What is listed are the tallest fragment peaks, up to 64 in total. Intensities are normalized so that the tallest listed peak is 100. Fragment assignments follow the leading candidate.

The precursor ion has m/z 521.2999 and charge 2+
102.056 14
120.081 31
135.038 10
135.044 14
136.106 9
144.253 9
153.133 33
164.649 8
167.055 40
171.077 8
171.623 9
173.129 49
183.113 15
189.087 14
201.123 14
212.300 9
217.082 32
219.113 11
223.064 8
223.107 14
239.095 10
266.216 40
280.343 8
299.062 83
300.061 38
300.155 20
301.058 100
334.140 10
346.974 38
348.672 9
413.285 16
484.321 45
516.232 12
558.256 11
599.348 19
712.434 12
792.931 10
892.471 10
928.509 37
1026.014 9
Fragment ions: y1 +K(+6) 153.133, y2 +L 266.216, y3 +F 413.285, y4 +A 484.321, y5 +D 599.348, y6 +L 712.434, y8 +SE 928.509, b2 +IS 201.123, y1-NH3 136.106, b2-H2O 183.113, a2 173.129, internal LDA 300.155, internal DAF 334.140, immonium E 102.056, immonium F 120.081
Peptide: ISELDAFLK(+6)
Chance of being right: 0.99
Other candidates: none in contention
PTMs: a heavy SILAC label on K9 | Formula: C42[13C]6H78N10O15 | Precursor error: +0.3 ppm | Share of listed intensity explained: 41% | Backbone bonds with an ion: 8 of 8 | Protein: Proteasome activator complex subunit 1 (Psme1, P97371) | Location: 37-45 | Taxon: Mus musculus | Observed mass: 1040.585 Da | Stretches of unproven order: none

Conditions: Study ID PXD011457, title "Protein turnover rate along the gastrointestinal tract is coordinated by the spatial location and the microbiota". The sample analysed here came from Mus musculus. The digesting enzyme was trypsin. Fragmentation was carried out by HCD.